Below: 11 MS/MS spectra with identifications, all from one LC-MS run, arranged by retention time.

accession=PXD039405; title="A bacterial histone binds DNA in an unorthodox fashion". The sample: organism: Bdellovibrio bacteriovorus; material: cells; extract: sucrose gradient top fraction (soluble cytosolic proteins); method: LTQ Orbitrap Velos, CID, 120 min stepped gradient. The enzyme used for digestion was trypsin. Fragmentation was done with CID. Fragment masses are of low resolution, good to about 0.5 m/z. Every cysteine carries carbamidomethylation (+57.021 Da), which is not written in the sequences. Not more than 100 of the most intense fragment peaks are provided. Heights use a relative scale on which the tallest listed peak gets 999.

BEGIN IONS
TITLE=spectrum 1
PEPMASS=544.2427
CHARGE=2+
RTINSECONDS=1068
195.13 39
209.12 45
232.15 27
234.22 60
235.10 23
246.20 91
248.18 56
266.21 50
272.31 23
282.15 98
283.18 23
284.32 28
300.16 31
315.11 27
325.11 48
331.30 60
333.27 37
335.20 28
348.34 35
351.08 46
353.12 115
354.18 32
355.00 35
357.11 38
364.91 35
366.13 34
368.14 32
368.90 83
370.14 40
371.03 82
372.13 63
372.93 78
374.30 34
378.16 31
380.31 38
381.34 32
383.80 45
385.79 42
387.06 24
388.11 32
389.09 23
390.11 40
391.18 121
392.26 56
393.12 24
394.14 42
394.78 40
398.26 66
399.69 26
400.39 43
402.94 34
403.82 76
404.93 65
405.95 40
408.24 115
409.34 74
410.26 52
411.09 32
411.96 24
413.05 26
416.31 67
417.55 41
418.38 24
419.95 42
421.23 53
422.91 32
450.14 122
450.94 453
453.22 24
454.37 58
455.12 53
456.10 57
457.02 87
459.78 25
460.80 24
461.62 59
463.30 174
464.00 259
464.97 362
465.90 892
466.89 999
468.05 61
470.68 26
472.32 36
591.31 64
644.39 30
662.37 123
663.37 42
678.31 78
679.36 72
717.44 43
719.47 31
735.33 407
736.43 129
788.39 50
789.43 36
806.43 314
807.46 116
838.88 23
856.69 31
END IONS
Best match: GSHAGHDGHGR [secure]
Annotation: 232.15 y2; 282.15 b3; 335.20 b4-H2O; 353.12 b4; 354.18 b4 isotope; 408.24 y4-H2O; 463.30 y9-H2O++; 662.37 b7; 663.37 b7 isotope; 678.31 y6; 735.33 y7; 736.43 y7 isotope; 788.39 y8-H2O; 806.43 y8; 807.46 y8 isotope

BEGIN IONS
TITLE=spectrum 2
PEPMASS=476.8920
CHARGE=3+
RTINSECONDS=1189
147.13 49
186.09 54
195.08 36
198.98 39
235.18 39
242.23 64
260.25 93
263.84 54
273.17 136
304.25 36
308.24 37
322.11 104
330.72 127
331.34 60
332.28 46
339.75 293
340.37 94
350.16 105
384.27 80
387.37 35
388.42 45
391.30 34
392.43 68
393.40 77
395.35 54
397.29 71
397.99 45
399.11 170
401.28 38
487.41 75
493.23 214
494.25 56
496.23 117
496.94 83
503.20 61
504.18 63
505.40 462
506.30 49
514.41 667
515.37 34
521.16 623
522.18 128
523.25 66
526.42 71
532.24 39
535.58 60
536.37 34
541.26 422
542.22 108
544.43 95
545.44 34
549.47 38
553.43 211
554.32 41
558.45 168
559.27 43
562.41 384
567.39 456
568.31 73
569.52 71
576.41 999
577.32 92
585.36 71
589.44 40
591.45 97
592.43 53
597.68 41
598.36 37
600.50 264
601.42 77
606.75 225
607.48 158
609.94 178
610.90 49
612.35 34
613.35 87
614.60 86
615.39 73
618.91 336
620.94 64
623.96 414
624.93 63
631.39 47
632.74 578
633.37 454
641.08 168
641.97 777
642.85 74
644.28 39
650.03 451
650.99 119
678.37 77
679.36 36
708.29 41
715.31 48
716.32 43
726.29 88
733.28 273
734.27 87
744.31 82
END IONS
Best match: ESGQHPDHSGHLK [secure]
Annotation: 147.13 y1; 260.25 y2; 339.75 y6++; 514.41 y9++; 521.16 b5-H2O; 522.18 b5-H2O isotope; 541.26 y5; 542.22 y5 isotope; 576.41 b11-H2O++; 606.75 y11++; 641.97 b12++; 678.37 y6; 679.36 y6 isotope; 733.28 b7-H2O; 734.27 b7-H2O isotope

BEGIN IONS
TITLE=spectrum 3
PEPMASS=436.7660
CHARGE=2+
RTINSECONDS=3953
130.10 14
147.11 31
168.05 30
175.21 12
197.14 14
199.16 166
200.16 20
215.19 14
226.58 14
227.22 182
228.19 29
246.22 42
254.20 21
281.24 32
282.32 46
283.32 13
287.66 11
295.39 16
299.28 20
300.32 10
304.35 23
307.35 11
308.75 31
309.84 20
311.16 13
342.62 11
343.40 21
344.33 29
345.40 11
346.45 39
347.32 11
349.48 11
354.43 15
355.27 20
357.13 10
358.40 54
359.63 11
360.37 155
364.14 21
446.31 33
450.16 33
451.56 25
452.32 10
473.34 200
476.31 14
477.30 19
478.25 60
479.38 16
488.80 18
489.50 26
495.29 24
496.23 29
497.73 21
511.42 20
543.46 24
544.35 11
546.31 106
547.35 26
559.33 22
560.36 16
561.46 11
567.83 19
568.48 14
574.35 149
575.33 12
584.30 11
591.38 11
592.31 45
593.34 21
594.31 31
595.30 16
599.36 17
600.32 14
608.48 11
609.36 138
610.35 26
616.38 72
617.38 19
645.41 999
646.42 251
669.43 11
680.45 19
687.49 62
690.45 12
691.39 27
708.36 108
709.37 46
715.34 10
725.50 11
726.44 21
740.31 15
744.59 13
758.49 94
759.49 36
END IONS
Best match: QGLTLNVK [secure]
Annotation: 147.11 y1; 168.05 b2-H2O; 246.22 y2; 281.24 b3-H2O; 299.28 b3; 360.37 y3; 473.34 y4; 495.29 b5-H2O; 496.23 b5-NH3; 574.35 y5; 575.33 y5 isotope; 609.36 b6-H2O; 687.49 y6; 708.36 b7-H2O

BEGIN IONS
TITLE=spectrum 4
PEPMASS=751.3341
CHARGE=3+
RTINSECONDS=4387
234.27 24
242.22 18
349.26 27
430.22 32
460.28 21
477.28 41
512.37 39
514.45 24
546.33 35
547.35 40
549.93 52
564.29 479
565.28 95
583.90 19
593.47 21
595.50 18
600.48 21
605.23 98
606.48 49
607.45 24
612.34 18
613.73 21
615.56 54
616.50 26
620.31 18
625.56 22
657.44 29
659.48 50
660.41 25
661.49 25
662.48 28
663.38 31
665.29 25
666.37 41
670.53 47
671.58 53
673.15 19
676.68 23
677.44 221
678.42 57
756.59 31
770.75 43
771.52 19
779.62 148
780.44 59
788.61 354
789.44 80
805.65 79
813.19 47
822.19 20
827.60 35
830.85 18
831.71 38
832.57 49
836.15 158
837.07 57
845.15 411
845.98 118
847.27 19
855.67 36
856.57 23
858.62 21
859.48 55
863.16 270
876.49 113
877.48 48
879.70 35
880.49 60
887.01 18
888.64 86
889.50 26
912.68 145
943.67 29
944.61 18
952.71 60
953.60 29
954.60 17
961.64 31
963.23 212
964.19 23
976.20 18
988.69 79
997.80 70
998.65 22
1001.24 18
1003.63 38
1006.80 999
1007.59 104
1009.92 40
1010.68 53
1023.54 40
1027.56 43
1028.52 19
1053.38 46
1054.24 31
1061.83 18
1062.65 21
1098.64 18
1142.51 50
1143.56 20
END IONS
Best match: GDQEIHSLM[Oxidation]DSM[Oxidation]QAISQDSK [secure]
Annotation: 234.27 y2; 349.26 y3; 430.22 b4; 477.28 y4; 564.29 y5; 565.28 y5 isotope; 677.44 y6; 678.42 y6 isotope; 779.62 b14-H2O++; 788.61 b14++; 836.15 b15-H2O++; 845.15 b15++; 876.49 y8; 877.48 y8 isotope; 880.49 b8; 888.64 b16++; 1023.54 y9; 1027.56 b9; 1028.52 b9 isotope; 1142.51 b10; 1143.56 b10 isotope

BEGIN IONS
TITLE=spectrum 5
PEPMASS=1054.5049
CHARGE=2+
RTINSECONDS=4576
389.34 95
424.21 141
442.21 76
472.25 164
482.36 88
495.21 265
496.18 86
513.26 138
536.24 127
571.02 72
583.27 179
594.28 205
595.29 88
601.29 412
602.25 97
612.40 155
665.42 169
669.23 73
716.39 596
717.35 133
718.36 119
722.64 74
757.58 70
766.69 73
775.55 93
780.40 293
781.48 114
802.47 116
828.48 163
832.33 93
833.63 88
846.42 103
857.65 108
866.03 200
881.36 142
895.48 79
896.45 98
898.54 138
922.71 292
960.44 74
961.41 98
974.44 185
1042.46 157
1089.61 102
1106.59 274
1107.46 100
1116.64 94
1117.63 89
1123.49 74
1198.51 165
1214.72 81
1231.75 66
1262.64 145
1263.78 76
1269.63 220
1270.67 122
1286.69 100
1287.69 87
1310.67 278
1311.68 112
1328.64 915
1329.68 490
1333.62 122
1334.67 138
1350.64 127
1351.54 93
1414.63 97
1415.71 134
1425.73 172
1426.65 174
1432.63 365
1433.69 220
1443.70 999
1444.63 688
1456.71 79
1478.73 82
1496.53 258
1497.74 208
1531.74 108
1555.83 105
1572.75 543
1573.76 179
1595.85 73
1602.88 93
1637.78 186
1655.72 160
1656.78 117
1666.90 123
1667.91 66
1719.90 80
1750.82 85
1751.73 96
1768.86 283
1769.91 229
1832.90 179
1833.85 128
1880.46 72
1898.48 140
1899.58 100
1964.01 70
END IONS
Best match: EALQAVYARPNDDEM[Oxidation]IEK [secure]
Annotation: 389.34 y3; 424.21 b4-H2O; 442.21 b4; 495.21 b5-H2O; 513.26 b5; 536.24 y4; 594.28 b6-H2O; 612.40 b6; 665.42 y5; 722.64 b13++; 757.58 b7-H2O; 775.55 b7; 780.40 y6; 781.48 y6 isotope; 828.48 b8-H2O; 846.42 b8; 895.48 y7; 1106.59 y9; 1107.46 y9 isotope; 1262.64 y10; 1263.78 y10 isotope; 1310.67 b12-H2O; 1328.64 b12; 1329.68 b12 isotope; 1333.62 y11; 1415.71 a13; 1425.73 b13-H2O; 1426.65 b13-NH3; 1443.70 b13; 1444.63 b13 isotope; 1496.53 y12; 1572.75 b14; 1573.76 b14 isotope; 1595.85 y13; 1666.90 y14; 1667.91 y14 isotope; 1719.90 b15; 1832.90 b16; 1833.85 b16 isotope

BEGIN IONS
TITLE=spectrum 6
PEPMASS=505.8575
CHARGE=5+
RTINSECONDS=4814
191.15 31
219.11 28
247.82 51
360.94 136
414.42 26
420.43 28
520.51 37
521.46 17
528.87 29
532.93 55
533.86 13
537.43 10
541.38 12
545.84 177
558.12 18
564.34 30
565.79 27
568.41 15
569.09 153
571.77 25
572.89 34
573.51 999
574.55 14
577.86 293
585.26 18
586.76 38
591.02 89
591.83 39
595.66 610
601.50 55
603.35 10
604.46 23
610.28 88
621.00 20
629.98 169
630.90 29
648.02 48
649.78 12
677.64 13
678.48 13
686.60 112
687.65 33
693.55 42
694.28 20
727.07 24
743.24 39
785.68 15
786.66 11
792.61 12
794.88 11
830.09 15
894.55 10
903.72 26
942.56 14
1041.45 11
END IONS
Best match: FAQTHIDEVIIGHTNEPEYRR [secure]
Annotation: 191.15 a2; 219.11 b2; 247.82 y3++; 360.94 y5++; 532.93 y8++; 569.09 b10-H2O++; 571.77 y14+++; 577.86 b10++; 601.50 y9++; 610.28 y15+++; 629.98 y10++; 686.60 y11++; 693.55 y17+++; 903.72 b16++

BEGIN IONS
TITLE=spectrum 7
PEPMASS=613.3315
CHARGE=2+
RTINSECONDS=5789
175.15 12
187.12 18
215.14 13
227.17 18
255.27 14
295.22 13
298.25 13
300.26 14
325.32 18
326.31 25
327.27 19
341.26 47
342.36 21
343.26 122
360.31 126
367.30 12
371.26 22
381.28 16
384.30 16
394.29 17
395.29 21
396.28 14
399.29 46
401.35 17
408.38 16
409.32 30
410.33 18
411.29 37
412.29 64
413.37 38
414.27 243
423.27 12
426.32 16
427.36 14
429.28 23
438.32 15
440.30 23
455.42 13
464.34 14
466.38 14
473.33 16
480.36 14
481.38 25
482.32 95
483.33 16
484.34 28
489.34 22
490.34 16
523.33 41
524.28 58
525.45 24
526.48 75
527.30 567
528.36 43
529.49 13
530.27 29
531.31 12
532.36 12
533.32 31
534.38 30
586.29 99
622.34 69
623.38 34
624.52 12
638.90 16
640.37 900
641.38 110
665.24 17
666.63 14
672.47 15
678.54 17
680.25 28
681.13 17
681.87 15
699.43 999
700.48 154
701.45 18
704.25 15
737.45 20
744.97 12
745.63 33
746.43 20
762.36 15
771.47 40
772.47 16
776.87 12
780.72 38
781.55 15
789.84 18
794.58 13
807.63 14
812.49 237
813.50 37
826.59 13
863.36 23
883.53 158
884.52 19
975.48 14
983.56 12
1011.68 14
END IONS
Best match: DVQALLPENAR [secure]
Annotation: 326.31 b3-NH3; 343.26 b3; 360.31 y3; 414.27 b4; 489.34 y4; 527.30 b5; 528.36 b5 isotope; 586.29 y5; 622.34 b6-H2O; 640.37 b6; 641.38 b6 isotope; 699.43 y6; 700.48 y6 isotope; 737.45 b7; 812.49 y7; 813.50 y7 isotope; 883.53 y8; 884.52 y8 isotope

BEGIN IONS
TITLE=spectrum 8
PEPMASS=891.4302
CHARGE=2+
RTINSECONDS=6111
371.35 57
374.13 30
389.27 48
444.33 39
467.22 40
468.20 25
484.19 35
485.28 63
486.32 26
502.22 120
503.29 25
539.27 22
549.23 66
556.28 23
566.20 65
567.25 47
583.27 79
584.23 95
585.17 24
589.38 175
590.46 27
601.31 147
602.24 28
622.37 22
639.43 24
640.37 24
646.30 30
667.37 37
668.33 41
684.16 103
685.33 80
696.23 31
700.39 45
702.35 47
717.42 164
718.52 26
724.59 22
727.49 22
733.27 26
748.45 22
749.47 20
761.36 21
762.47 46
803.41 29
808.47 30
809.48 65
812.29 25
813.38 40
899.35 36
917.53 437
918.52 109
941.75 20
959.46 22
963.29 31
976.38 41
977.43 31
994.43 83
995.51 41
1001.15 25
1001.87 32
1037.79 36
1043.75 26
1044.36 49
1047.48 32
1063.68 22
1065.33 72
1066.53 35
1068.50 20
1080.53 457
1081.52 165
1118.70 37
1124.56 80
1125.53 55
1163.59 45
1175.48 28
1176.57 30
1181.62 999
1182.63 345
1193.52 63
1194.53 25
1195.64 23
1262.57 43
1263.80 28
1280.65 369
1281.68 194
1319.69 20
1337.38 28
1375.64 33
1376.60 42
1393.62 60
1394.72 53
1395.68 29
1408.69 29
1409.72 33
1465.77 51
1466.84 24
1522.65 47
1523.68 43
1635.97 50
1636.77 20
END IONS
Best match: DSNGQVTYEAQSLELK [secure]
Annotation: 374.13 b4; 389.27 y3; 484.19 b5-H2O; 502.22 b5; 503.29 b5 isotope; 583.27 b6-H2O; 584.23 b6-NH3; 585.17 b6-NH3 isotope; 589.38 y5; 590.46 y5 isotope; 601.31 b6; 602.24 b6 isotope; 684.16 b7-H2O; 700.39 y6-NH3; 702.35 b7; 717.42 y6; 718.52 y6 isotope; 917.53 y8; 918.52 y8 isotope; 976.38 b9-H2O; 994.43 b9; 995.51 b9 isotope; 1047.48 b10-H2O; 1080.53 y9; 1081.52 y9 isotope; 1163.59 y10-H2O; 1175.48 b11-H2O; 1176.57 b11-NH3; 1181.62 y10; 1182.63 y10 isotope; 1193.52 b11; 1194.53 b11 isotope; 1262.57 b12-H2O; 1280.65 y11; 1281.68 y11 isotope; 1375.64 b13-H2O; 1376.60 b13-NH3; 1393.62 b13; 1394.72 b13 isotope; 1408.69 y12; 1465.77 y13; 1466.84 y13 isotope; 1522.65 b14; 1523.68 b14 isotope

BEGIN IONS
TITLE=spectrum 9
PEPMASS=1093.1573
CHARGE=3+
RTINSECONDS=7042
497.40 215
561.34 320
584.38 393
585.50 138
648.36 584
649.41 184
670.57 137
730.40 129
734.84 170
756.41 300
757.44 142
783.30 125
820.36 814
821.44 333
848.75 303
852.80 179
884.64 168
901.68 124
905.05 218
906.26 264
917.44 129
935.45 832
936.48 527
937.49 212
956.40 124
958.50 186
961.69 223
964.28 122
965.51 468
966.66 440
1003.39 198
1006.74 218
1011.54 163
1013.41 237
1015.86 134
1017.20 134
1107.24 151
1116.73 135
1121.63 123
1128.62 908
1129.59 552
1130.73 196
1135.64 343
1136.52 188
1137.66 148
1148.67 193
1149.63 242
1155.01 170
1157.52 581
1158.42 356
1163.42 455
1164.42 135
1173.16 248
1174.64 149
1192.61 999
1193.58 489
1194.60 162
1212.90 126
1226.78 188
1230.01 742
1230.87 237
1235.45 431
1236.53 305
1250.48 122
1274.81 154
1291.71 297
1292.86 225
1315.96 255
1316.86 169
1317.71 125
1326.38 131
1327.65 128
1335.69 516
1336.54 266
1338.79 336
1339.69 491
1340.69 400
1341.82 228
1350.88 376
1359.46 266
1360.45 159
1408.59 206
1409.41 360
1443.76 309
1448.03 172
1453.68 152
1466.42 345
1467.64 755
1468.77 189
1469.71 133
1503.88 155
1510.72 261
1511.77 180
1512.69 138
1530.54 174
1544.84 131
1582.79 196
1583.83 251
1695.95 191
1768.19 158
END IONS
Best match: M[Oxidation]AQDFSLRYPLEDGQGNFGSIDGDSPAAM[Oxidation]R [secure]
Annotation: 561.34 y5; 648.36 y6; 649.41 y6 isotope; 820.36 y8; 821.44 y8 isotope; 848.75 y17++; 884.64 b15++; 906.26 y18++; 917.44 y9-H2O; 935.45 y9; 936.48 y9 isotope; 965.51 b8; 1128.62 b9; 1129.59 b9 isotope; 1135.64 y11; 1136.52 y11 isotope; 1192.61 y12; 1193.58 y12 isotope; 1230.01 b22++; 1235.45 y23++; 1291.71 y24++; 1315.96 b24++; 1338.79 b11; 1339.69 y13; 1340.69 y13 isotope; 1359.46 b25++; 1408.59 y26++; 1453.68 y14; 1466.42 y27++; 1467.64 b12; 1468.77 b12 isotope; 1510.72 y15; 1511.77 y15 isotope; 1530.54 y28++; 1582.79 b13; 1695.95 y17

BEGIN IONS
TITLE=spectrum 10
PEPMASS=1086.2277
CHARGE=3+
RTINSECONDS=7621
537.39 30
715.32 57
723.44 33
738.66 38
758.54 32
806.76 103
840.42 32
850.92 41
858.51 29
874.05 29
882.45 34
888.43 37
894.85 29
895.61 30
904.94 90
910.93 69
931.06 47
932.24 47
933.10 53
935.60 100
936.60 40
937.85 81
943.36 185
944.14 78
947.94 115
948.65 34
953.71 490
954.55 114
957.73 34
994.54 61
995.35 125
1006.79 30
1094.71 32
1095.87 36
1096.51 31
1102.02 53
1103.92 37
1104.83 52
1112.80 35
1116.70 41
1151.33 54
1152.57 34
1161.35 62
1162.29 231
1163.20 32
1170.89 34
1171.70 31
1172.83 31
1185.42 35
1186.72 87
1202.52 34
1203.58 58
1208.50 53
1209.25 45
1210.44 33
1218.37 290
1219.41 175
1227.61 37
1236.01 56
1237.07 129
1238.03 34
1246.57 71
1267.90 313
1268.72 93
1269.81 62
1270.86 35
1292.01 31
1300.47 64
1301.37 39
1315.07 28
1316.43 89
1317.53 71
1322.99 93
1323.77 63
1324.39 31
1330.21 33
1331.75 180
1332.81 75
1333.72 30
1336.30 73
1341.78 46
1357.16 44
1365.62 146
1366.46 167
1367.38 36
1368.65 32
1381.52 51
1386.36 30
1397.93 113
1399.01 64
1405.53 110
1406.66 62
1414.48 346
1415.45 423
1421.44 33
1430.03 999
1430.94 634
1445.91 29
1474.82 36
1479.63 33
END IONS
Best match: LGEVPVQVLDQQYSLLSADHSVLENVM[Oxidation]EK [probable]
Annotation: 723.44 b7; 935.60 b9 or b17++; 953.71 y25+++; 1218.37 y21++; 1267.90 y22++; 1316.43 y11; 1317.53 y11 isotope; 1322.99 y23-H2O++ or y23-NH3++; 1331.75 y23++; 1430.03 y25++; 1474.82 y13

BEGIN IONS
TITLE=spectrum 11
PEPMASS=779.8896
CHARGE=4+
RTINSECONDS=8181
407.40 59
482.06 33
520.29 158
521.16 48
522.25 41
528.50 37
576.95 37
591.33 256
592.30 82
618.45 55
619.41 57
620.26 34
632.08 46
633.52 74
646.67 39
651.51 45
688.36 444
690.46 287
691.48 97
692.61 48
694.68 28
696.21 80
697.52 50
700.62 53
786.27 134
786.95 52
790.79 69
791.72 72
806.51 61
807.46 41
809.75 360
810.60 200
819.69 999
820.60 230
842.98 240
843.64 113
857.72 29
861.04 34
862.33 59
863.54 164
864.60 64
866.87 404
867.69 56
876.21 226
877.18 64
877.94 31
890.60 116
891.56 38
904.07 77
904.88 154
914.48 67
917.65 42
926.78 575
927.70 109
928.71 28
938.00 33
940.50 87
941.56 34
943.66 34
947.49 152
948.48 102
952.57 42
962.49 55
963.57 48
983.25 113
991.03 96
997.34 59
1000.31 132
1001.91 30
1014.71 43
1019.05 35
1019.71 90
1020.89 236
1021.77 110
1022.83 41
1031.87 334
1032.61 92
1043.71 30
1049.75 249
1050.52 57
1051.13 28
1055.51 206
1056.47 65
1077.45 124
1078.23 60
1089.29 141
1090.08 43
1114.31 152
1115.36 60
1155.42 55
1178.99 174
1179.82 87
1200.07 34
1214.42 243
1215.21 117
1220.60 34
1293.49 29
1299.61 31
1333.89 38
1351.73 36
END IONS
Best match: KYESGMIMDPITLGPDHLVEEAVALMEK [secure]
Annotation: 520.29 y4; 521.16 y4 isotope; 591.33 y5; 592.30 y5 isotope; 688.36 y19+++; 690.46 y6; 691.48 y6 isotope; 696.21 b6; 786.27 b21+++; 809.75 b22+++; 819.69 y15++; 842.98 b23+++; 876.21 y16++; 890.60 y8; 891.56 y8 isotope; 926.78 y17++; 940.50 b8; 941.56 b8 isotope; 983.25 y18++; 1000.31 b18++; 1031.87 y19++; 1049.75 b19++; 1055.51 b9; 1056.47 b9 isotope; 1089.29 y20++; 1114.31 b20++; 1178.99 b21++; 1214.42 b22++; 1351.73 y12-NH3